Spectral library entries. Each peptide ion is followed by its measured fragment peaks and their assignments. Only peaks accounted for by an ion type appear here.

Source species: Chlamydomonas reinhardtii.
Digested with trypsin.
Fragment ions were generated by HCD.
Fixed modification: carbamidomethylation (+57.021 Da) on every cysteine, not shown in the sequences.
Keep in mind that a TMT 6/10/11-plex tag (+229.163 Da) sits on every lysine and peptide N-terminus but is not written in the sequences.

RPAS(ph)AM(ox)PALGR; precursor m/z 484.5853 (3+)
112.087/43 imm. R-NH3;
158.092/32 y(1)-NH3;
175.118/74 y(1);
193.639/13 b(1)++;
215.113/17 y(2)-NH3;
230.169/28 tag ion;
257.159/21 y(5)++;
277.683/18 b(3)++;
312.193/67 b(4)-H3PO4++;
339.199/12 int(PALG);
345.223/18 y(3);
347.712/27 b(5)-H3PO4++;
416.260/31 y(4);
421.230/12 b(6)-H3PO4++;
513.312/100 y(5);
537.333/13 b(3)-NH3;
596.349/16 y(6)-CH4SO;
667.386/17 y(7)-CH4SO
Chance of being right: 0.99

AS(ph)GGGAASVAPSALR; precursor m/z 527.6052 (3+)
112.087/3 imm. R-NH3;
141.066/9 int(AS-H2O);
141.102/8 int(AP-CO);
157.097/4 int(PS-CO);
158.092/7 y(1)-NH3;
159.076/4 int(AS);
159.112/13 int(SV-CO);
169.097/5 int(AP);
175.118/31 y(1);
185.092/4 int(PS);
185.128/3 int(AL);
187.107/9 int(SV);
230.170/19 tag ion;
238.118/11 int(APS-H2O);
256.128/14 int(APS);
271.175/5 y(2)-NH3;
272.165/20 y(5)++;
301.207/7 b(1);
327.165/3 int(APSA);
359.239/5 y(3);
369.212/4 int(PSAL);
370.228/10 b(2)-H3PO4;
446.271/26 y(4);
468.205/6 b(2);
484.269/5 b(4)-H3PO4;
525.314/9 y(5)-H2O;
541.292/21 b(5)-H3PO4;
543.324/100 y(5);
582.247/5 b(4);
597.332/5 y(6)-NH3;
612.328/26 b(6)-H3PO4;
614.360/65 y(6);
639.268/51 b(5);
682.310/8 a(6);
683.365/12 b(7)-H3PO4;
710.305/44 b(6);
713.433/14 y(7);
770.397/13 b(8)-H3PO4;
781.343/15 b(7);
800.461/17 y(8);
850.363/50 b(8)-H2O;
868.373/3 b(8)
Chance of being right: 0.99

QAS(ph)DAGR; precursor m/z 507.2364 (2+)
112.087/8 imm. R-NH3;
158.093/21 y(1)-NH3;
175.119/26 y(1);
215.114/8 y(2)-NH3;
230.171/20 tag ion;
232.141/4 y(2);
285.168/1 y(3)-H2O;
286.152/5 y(3)-NH3;
303.178/81 y(3);
330.235/8 a(1);
358.230/18 b(1);
401.179/3 y(4)-NH3;
401.272/1 a(2);
418.205/3 y(4);
429.267/5 b(2);
458.247/100 parent-H3PO4++;
487.227/3 y(5)-H3PO4;
498.289/4 b(3)-H3PO4;
558.265/7 y(6)-H3PO4;
613.316/56 b(4)-H3PO4;
684.353/10 b(5)-H3PO4
Chance of being right: 0.99

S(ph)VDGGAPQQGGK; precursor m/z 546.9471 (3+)
198.123/16 int(PQ-CO);
217.151/3 y(2)++;
226.118/58 int(PQ);
230.169/66 tag ion;
354.176/12 int(PQQ);
365.206/6 y(5)-NH3++;
376.274/21 y(1);
397.166/11 b(1);
398.258/21 b(2)-H3PO4;
413.733/19 y(6)-NH3++;
422.246/9 y(6)++;
433.296/31 y(2);
490.316/100 y(3);
513.284/26 b(3)-H3PO4;
570.302/3 b(4)-H3PO4;
600.364/4 y(4)-H2O;
601.348/25 y(4)-NH3;
611.261/18 b(3);
618.375/48 y(4);
627.327/24 b(5)-H3PO4;
668.284/3 b(4);
698.364/36 b(6)-H3PO4;
725.303/26 b(5);
729.407/27 y(5)-NH3;
746.430/3 y(5);
768.346/20 a(6);
778.331/7 b(6)-H2O;
796.340/52 b(6);
923.478/4 b(8)-H3PO4
Chance of being right: 0.99

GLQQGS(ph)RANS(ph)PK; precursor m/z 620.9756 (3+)
112.087/23 imm. R-NH3;
230.169/100 tag ion;
287.190/11 b(1);
376.273/38 y(1);
400.273/18 b(2);
469.769/22 b(7)-H3PO4++;
473.326/100 y(2);
528.333/25 b(3);
656.389/25 b(4)
Chance of being right: 0.99